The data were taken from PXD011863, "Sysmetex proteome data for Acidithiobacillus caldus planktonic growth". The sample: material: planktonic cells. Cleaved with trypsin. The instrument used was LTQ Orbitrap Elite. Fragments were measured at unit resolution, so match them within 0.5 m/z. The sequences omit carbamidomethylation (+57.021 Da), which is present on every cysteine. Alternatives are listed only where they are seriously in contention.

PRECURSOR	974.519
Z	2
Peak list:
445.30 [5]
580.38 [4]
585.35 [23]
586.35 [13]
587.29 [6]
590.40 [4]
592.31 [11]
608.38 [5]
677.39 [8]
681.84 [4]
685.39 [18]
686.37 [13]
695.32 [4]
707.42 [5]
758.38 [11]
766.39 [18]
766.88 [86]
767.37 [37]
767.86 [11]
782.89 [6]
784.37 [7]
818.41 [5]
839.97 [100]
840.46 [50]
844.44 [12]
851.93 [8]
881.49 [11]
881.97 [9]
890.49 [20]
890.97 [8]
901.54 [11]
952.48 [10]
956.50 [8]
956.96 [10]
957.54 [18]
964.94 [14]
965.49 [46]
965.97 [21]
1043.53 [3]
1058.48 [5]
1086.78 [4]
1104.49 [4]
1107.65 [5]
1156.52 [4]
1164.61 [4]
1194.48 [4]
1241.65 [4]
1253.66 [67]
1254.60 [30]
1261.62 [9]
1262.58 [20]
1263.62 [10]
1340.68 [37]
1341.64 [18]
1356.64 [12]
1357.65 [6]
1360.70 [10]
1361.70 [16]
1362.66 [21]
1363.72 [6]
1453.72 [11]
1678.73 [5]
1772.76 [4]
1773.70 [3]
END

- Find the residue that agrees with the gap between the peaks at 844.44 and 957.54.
  With a residue mass of 113.08, leucine or isoleucine (L/I) matches the gap of 113.10.

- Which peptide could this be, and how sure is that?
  {"APTPQLSPAQLHDFAGAVK": 0.99}

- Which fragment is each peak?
  445.30 y5, 580.38 a6, 590.40 b6-18, 592.31 y6, 608.38 b6, 677.39 b7-18, 695.32 b7, 707.42 y7, 839.97 y16^2+, 844.44 y8, 851.93 b17^2+, 881.49 y17-18^2+, 890.49 y17^2+, 901.54 b18^2+, 957.54 y9, 965.49 parent-18^2+, 1104.49 b11, 1156.52 y11, 1241.65 b12, 1253.66 y12, 1254.60 y12 13C, 1340.68 y13, 1341.64 y13 13C, 1356.64 b13, 1357.65 b13 13C, 1453.72 y14

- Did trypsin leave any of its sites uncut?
  Zero missed sites.

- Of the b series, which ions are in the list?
  b6, b7, b11, b12, b13, b17 and b18.